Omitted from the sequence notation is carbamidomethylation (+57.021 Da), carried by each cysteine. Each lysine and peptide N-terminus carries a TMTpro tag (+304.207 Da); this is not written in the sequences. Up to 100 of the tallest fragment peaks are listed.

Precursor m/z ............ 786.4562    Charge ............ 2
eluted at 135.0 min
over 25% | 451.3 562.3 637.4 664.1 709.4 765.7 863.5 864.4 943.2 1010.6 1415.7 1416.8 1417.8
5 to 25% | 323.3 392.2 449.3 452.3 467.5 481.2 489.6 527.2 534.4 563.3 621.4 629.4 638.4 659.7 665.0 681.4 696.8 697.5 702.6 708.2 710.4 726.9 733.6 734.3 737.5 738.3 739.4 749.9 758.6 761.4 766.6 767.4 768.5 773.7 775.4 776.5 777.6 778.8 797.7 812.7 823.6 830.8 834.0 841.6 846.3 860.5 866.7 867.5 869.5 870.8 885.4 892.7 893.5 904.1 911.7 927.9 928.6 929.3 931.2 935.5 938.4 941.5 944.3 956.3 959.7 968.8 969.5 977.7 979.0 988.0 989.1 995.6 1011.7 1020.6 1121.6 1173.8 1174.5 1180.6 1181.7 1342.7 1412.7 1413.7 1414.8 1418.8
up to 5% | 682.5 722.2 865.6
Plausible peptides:
  SGLFPEWK [high, 99%]
Chemical formula: C63[13C]14H116N12[15N]4O18
Theoretical neutral mass: 1570.9005 Da
Precursor mass error: -1.7 ppm
Explained intensity: 37%
Backbone bonds with an ion: 6 of 7
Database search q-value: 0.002
Protein match: Synaptotagmin-like protein 4 (SYTL4, Q96C24)
Order not shown by the fragments: P5-E6
What each peak is:
392.2  b1
449.3  b2
451.3  y1
452.3  y1 isotope
534.4  a3
562.3  b3 or y6++
637.4  y2
638.4  y2 isotope
681.4  a4
709.4  b4
710.4  b4 isotope
777.6  parent-H2O++
863.5  y4
864.4  y4 isotope
935.5  b6
1010.6  y5
1011.7  y5 isotope
1121.6  b7
1180.6  y7
1181.7  y7 isotope

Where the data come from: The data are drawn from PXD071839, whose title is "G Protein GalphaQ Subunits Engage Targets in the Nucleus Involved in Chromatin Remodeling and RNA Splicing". The sample was sourced from Homo sapiens. Digestion enzyme: trypsin. Mass spectrometer: Orbitrap Fusion. Fragmentation method: CID. Low-resolution MS/MS; allow 0.5 m/z on fragment masses.